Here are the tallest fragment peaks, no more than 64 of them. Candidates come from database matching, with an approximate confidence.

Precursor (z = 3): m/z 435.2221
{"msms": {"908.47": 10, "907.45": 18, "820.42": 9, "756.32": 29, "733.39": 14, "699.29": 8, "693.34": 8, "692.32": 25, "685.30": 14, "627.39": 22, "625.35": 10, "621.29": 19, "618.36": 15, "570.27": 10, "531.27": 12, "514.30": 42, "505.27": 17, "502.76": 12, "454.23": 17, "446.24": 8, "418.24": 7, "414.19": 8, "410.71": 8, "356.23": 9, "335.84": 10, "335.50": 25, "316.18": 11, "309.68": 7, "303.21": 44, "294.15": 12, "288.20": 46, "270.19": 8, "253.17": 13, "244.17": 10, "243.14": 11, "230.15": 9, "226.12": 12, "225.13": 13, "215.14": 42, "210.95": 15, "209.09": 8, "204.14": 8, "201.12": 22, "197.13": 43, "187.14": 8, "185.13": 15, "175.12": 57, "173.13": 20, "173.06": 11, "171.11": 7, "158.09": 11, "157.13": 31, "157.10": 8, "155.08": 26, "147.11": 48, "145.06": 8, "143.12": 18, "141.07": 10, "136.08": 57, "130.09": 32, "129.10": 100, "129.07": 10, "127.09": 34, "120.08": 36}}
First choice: ELGPSSDISDKR, confident
Molecular formula: C53H90N16O22 | Calculated mass: 1302.6416 Da | Intensity explained: 24% | Bonds covered: 10 of 11 | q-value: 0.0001
Peak annotations:
mz,ion
158.09,y(1)-NH3
175.12,y(1)
215.14,a(2)
225.13,b(2)-H2O
303.21,y(2)
309.68,y(5)^2+
410.71,y(7)^2+
418.24,y(3)
454.23,y(8)^2+
502.76,y(9)^2+
505.27,y(4)
531.27,y(10)^2+
618.36,y(5)
733.39,y(6)
820.42,y(7)
907.45,y(8)

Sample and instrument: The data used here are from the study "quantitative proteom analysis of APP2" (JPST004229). The sample under study is from Arabidopsis thaliana. The enzyme used for digestion was trypsin. The spectra come from Orbitrap Exploris 480, and fragmentation was by HCD.